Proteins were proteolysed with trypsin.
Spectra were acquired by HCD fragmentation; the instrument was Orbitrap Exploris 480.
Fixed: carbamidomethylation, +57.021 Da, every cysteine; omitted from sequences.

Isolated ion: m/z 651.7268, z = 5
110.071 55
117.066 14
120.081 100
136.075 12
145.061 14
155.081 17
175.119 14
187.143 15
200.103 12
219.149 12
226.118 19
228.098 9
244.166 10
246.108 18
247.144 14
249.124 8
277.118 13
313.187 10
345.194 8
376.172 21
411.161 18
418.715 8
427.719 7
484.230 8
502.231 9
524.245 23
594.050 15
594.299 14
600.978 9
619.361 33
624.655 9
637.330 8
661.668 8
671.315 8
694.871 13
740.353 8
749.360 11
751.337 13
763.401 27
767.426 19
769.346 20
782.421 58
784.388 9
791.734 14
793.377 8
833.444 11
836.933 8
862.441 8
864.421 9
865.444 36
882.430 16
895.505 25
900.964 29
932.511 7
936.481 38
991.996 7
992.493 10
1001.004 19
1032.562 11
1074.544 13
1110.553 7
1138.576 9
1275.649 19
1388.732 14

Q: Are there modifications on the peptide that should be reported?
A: No modifications to list.

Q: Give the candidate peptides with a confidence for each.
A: SGTIGSHELPGAFEAAGFHLNEHLYSMIIR, probability 99%

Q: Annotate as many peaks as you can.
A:
m/z 175.119: y1+
m/z 619.361: y5+
m/z 782.421: y6+
m/z 895.505: y7+
m/z 1032.562: y8+
m/z 1275.649: y10+
m/z 1388.732: y11+
m/z 694.871: y11++
m/z 763.401: y12++
m/z 836.933: y13++
m/z 865.444: y14++
m/z 900.964: y15++
m/z 600.978: y15+++
m/z 936.481: y16++
m/z 624.655: y16+++
m/z 1001.004: y17++
m/z 1074.544: y18++
m/z 791.734: y21+++
m/z 145.061: b2+
m/z 246.108: b3+
m/z 769.346: b8+
m/z 882.430: b9+
m/z 991.996: y17-H2O++
m/z 992.493: y17-NH3++
m/z 228.098: b3-H2O+
m/z 751.337: b8-H2O+
m/z 376.172: b8-H2O++
m/z 864.421: b9-H2O+
m/z 117.066: a2+
m/z 155.081: PG internal
m/z 200.103: AAG internal
m/z 226.118: PGA internal
m/z 249.124: FE-CO internal
m/z 277.118: FE internal
m/z 411.161: GSHE internal
m/z 502.231: PGAFE internal
m/z 110.071: imm. H
m/z 120.081: imm. F
m/z 136.075: imm. Y

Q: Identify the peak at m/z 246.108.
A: The signal at m/z 246.108 corresponds to b3+, namely the first 3 residues (SGT), charge 1+.